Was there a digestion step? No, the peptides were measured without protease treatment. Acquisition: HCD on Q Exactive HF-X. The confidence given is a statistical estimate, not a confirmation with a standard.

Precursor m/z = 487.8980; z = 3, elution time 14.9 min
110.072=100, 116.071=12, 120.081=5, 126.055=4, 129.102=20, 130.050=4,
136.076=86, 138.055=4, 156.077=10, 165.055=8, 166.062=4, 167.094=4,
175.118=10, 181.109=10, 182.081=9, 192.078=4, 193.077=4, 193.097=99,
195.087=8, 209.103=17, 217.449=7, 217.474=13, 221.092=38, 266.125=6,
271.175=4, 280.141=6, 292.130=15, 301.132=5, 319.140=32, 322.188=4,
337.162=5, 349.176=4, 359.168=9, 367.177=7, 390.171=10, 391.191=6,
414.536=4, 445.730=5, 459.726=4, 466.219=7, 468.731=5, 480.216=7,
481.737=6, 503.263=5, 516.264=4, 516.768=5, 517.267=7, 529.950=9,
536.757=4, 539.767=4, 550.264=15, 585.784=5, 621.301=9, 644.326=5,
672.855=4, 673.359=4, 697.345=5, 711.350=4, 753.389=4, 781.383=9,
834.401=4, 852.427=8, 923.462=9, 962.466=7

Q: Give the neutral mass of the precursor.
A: 1460.672 Da, the result of (m/z minus 1.00728) times 3.

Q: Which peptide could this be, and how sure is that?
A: GYAAHGAHGHLAHY
Est. probability: 99%

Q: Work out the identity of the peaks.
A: 110.072 = H immonium | 193.097 = a2 | 136.076 = Y immonium | 221.092 = b2 | 319.140 = y2 | 209.103 = int. AH | 292.130 = b3 | 550.264 = y10++ | 181.109 = int. AH-CO | 621.301 = y12++ | 182.081 = y1 | 195.087 = int. HG | 962.466 = y9 | 480.216 = b10++ | 481.737 = y9++ | 266.125 = int. AHG | 280.141 = int. AAH | 585.784 = y11++ | 301.132 = y2-H2O | 503.263 = y4 | 337.162 = int. AAHG | 697.345 = y6 | 414.536 = y12+++ | 349.176 = y6++ | 834.401 = y7 | 536.757 = b11++ | 167.094 = int. HG-CO | 322.188 = int. HLA